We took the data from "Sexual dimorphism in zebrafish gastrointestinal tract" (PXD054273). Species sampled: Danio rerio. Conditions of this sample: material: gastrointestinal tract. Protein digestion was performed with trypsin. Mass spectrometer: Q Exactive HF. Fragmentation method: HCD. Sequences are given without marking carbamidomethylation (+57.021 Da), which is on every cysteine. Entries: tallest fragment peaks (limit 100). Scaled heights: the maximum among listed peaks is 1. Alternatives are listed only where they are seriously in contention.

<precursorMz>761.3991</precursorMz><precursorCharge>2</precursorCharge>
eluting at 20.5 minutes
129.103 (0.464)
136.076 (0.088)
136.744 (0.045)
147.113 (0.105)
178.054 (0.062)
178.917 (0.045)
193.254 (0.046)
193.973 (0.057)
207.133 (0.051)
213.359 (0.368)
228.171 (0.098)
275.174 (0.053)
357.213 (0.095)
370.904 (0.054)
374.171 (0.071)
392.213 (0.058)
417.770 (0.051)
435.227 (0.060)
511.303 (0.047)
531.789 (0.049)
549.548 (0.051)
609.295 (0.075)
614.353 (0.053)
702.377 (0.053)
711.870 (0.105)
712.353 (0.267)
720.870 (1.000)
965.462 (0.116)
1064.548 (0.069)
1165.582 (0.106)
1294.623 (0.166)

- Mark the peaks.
  147.11,y1
609.30,y5
965.46,y8
1064.55,y9
1165.58,y10
1294.62,y11
711.87,y12++
228.17,b2
357.21,b3
129.10,y1-H2O
136.08,immonium Y

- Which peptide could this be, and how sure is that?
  {"VKETVDQINNYAK": "99%"}

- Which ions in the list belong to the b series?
  b2 and b3.

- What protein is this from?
  Thyroxine-binding globulin (si:ch211-186e20.7, F8W5D3), residues 160 to 172.